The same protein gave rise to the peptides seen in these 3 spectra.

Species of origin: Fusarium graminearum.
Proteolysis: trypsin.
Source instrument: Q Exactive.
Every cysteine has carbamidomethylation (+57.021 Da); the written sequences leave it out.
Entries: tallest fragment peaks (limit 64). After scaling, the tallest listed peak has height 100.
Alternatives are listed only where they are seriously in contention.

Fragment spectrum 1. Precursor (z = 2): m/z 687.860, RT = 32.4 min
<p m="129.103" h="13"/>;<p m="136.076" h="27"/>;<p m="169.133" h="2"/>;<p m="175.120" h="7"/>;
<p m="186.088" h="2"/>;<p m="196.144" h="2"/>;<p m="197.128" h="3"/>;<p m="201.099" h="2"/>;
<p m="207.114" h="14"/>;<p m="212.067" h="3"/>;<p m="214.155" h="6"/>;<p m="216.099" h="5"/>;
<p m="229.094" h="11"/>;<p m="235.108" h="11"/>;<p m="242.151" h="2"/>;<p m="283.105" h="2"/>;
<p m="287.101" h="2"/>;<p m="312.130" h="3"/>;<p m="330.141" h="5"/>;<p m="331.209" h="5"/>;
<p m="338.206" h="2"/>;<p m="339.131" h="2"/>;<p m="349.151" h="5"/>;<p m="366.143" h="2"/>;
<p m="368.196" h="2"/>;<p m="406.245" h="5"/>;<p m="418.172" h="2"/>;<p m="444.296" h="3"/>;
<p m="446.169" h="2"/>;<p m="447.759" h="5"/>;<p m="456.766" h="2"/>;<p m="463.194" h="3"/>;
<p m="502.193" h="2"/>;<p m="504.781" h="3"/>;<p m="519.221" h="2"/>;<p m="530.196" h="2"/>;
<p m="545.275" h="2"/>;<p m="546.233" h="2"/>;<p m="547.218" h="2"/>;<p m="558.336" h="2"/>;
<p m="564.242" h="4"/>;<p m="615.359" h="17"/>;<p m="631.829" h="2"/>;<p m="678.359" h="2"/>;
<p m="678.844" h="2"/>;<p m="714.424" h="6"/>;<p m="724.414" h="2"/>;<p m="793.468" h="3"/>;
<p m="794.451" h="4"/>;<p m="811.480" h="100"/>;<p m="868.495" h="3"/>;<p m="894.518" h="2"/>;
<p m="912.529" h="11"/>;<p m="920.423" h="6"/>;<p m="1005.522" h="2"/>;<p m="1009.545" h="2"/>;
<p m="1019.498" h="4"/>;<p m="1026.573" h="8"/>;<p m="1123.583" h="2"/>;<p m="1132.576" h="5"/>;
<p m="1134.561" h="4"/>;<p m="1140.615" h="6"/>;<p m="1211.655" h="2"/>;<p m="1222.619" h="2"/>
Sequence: YANNTPVGNIGVR (0.99)
Labelled peaks: 175.12: y1; 331.21: y3; 444.30: y4; 558.34: y5; 615.36: y6; 714.42: y7; 811.48: y8; 406.25: y8++; 912.53: y9; 456.77: y9++; 1026.57: y10; 1140.62: y11; 1211.66: y12; 235.11: b2; 349.15: b3; 463.19: b4; 564.24: b5; 794.45: y8-NH3; 894.52: y9-H2O; 447.76: y9-H2O++; 1009.55: y10-NH3; 504.78: y10-H2O++; 1123.58: y11-NH3; 446.17: b4-NH3; 546.23: b5-H2O; 547.22: b5-NH3; 207.11: a2; 169.13: int PV-CO; 186.09: int AN; 197.13: int PV; 201.10: int NN-CO; 216.10: int NT; 229.09: int NN; 312.13: int NNT-H2O; 330.14: int NNT; 368.20: int PVGN; 136.08: imm(Y)

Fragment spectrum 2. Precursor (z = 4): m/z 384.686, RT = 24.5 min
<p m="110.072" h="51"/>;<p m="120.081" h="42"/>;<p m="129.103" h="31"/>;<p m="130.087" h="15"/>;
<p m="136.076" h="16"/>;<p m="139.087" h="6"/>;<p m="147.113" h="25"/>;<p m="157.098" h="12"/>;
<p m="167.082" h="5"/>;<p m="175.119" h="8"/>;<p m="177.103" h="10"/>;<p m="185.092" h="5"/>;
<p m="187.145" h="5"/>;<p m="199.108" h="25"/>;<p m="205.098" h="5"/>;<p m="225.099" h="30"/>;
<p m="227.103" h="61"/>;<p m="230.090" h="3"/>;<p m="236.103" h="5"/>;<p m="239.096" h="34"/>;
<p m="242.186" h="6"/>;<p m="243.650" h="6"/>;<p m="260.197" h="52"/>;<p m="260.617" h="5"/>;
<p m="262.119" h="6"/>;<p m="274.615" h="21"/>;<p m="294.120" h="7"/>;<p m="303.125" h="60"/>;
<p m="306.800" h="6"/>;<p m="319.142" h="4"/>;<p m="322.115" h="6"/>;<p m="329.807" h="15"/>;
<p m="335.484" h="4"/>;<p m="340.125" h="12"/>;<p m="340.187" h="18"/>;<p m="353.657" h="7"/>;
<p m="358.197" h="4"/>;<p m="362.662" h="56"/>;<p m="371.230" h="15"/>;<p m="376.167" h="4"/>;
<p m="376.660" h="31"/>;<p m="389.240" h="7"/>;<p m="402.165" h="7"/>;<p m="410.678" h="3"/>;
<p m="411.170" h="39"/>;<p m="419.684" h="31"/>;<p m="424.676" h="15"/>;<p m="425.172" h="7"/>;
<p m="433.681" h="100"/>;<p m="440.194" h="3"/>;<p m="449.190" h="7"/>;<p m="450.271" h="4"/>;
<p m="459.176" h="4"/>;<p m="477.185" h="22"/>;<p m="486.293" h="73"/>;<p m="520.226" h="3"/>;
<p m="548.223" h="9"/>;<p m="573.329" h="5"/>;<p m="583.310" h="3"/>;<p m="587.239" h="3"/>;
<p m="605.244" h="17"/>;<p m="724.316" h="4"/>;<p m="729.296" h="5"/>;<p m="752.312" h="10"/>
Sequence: HSDHAGFNPSPELK (0.99)
Labelled peaks: 147.11: y1; 260.20: y2; 389.24: y3; 486.29: y4; 243.65: y4++; 573.33: y5; 225.10: b2; 340.13: b3; 477.19: b4; 239.10: b4++; 548.22: b5; 274.62: b5++; 605.24: b6; 303.13: b6++; 752.31: b7; 376.66: b7++; 433.68: b8++; 129.10: y1-H2O; 130.09: y1-NH3; 242.19: y2-H2O; 371.23: y3-H2O; 322.12: b3-H2O; 459.18: b4-H2O; 230.09: b4-H2O++; 587.24: b6-H2O; 294.12: b6-H2O++; 424.68: b8-H2O++; 425.17: b8-NH3++; 449.19: a4; 520.23: a5; 724.32: a7; 157.10: int PS-CO; 167.08: int PS-H2O; 177.10: int GF-CO; 185.09: int PS; 199.11: int PE-CO; 205.10: int GF; 227.10: int PE; 262.12: int FN; 319.14: int GFN; 340.19: int PEL; 110.07: imm(H); 120.08: imm(F)

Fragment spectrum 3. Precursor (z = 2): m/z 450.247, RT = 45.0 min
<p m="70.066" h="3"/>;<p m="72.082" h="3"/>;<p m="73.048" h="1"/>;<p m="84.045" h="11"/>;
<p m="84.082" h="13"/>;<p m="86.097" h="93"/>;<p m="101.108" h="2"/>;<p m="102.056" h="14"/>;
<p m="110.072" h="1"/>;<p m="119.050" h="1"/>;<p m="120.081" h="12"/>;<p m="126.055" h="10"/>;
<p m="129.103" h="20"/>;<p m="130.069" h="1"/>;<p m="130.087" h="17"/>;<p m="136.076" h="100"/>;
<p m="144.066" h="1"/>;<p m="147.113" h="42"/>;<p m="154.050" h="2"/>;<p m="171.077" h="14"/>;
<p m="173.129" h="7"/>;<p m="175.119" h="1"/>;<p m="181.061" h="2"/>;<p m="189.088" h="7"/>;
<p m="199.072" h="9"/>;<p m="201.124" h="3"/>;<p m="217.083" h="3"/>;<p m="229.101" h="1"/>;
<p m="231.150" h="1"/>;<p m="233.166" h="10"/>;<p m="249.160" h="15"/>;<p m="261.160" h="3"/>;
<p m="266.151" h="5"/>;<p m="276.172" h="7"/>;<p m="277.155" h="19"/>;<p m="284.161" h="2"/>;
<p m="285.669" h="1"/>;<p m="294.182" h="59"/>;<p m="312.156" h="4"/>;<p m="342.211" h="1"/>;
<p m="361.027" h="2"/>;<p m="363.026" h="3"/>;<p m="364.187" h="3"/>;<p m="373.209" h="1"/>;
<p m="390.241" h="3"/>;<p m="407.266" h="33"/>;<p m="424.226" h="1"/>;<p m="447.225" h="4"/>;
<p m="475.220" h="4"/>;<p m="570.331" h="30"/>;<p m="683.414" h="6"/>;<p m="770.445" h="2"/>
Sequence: ESLYLFK (0.99)
Labelled peaks: 147.11: y1; 294.18: y2; 407.27: y3; 570.33: y4; 285.67: y4++; 683.41: y5; 342.21: y5++; 770.45: y6; 217.08: b2; 129.10: y1-H2O; 130.09: y1-NH3; 276.17: y2-H2O; 277.16: y2-NH3; 390.24: y3-NH3; 199.07: b2-H2O; 312.16: b3-H2O; 475.22: b4-H2O; 102.06: a1; 189.09: a2; 173.13: int SL-CO; 201.12: int SL; 233.17: int LF-CO; 261.16: int LF; 364.19: int SLY; 424.23: int YLF; 84.05: imm(E-H2O); 84.08: imm(K-NH3); 86.10: imm(L/I); 101.11: imm(K); 120.08: imm(F); 136.08: imm(Y)

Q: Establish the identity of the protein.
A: Eukaryotic translation initiation factor 4E type 3 (FUG_LOCUS122233, A0A2H3HRQ1, Gibberella zeae).

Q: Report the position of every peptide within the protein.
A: YANNTPVGNIGVR (85-97), ESLYLFK (98-104), HSDHAGFNPSPELK (211-224).

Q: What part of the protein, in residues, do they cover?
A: 34 of 256 residues, which is 13%.